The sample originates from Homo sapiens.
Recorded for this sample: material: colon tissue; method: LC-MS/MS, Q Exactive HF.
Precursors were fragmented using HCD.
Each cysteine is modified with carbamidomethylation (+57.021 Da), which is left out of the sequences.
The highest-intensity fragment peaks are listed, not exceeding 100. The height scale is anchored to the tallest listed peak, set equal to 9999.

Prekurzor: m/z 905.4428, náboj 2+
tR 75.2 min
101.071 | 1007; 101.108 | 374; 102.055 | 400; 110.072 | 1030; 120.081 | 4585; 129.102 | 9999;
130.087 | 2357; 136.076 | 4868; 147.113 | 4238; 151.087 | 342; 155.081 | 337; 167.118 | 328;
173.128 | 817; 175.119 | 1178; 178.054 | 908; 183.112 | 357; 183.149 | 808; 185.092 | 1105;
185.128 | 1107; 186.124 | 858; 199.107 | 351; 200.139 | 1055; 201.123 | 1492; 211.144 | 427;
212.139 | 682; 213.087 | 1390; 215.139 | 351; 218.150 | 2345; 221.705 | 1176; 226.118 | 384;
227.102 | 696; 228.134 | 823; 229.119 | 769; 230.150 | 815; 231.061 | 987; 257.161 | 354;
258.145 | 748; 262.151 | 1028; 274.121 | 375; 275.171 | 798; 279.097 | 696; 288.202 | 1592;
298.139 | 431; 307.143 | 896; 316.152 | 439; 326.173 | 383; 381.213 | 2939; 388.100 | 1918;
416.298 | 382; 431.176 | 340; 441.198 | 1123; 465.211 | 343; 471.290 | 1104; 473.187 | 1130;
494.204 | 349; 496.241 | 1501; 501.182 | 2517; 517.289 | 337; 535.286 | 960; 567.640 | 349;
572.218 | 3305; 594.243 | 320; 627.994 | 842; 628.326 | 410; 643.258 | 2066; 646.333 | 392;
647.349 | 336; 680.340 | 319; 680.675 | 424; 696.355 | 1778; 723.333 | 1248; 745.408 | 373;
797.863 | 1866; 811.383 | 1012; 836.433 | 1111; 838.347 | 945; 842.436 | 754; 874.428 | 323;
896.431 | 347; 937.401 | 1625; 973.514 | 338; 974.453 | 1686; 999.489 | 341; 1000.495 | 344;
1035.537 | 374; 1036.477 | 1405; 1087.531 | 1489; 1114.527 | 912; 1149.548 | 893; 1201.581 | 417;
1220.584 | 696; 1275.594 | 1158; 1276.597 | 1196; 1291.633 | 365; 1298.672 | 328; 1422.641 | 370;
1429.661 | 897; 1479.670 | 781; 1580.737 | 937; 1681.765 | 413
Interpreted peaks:
a1 101.108
imm(F) 120.081
y1-H2O 129.102
y1-NH3 130.087
imm(Y) 136.076
y1 147.113
y2-H2O 200.139
y2-NH3 201.123
b2-H2O 212.139
y2 218.150
b2 230.150
int DSL-H2O 298.139
int DSL 316.152
y3 381.213
int DSLD 431.176
y4 496.241
b5 535.286
y6 696.355
y7 811.383
b8 836.433
p-H2O^2+ 896.431
y8 974.453
b9 999.489
b9 M+1 1000.495
y9 1087.531
b10 1114.527
y11 1275.594
y11 M+1 1276.597
b13 1429.661
y13 1479.670
y14 1580.737
y15 1681.765
Proposed peptide: KTTGFGMIYDSLDYAK
Confidence: confident
Modified residues: none | Molecular formula: C82H124N18O26S | Monoisotopic mass: 1808.8655 Da | Error: +3.1 ppm | Share of listed intensity explained: 49% | Neutral mass: 1808.871 Da